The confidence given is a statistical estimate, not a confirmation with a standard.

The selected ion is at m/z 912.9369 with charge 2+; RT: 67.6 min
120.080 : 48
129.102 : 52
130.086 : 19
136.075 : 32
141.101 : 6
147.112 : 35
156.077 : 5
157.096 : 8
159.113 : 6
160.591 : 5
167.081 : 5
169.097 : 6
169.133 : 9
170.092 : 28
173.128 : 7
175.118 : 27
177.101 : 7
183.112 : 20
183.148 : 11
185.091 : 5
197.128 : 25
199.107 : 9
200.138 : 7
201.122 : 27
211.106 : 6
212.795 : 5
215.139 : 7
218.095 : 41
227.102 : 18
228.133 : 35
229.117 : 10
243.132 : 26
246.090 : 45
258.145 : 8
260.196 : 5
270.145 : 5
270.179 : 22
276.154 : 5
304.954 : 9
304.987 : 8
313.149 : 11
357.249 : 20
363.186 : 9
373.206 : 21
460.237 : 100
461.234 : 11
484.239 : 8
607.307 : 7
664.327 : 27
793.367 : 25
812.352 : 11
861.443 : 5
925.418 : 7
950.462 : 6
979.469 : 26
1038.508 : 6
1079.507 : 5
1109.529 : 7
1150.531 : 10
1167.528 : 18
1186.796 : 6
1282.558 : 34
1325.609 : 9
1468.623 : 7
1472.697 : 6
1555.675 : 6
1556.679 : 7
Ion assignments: 460.237 y4; 129.102 a2; 120.080 immonium F; 147.112 y1; 1282.558 y12; 664.327 y6; 201.122 int(IS); 979.469 y9; 793.367 y7; 270.179 b3; 183.112 int(IS-H2O); 130.086 y1-NH3; 1167.528 y11; 229.117 int(VE); 363.186 y3; 157.096 b2; 258.145 y2-H2O; 1556.679 y15 iso1; 173.128 int(IS-CO); 607.307 y5; 1555.675 y15; 211.106 int(VE-H2O); 276.154 y2; 167.081 int(PS-H2O); 185.091 int(PS)
Peptide: GVISSVDGMSVEGFPSEK
Probability correct: 0.99
PTMs: none
Chemical formula: C78H125N19O29S
Error: -1.0 ppm
Backbone bonds with an ion: 12 of 17
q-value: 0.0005

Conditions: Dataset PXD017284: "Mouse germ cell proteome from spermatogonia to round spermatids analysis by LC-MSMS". This sample is of Mus musculus origin. Sample details: material: male germ cells; fraction: fraction 1. Cleavage enzyme: trypsin. Instrument: Q Exactive HF (fragmentation by HCD).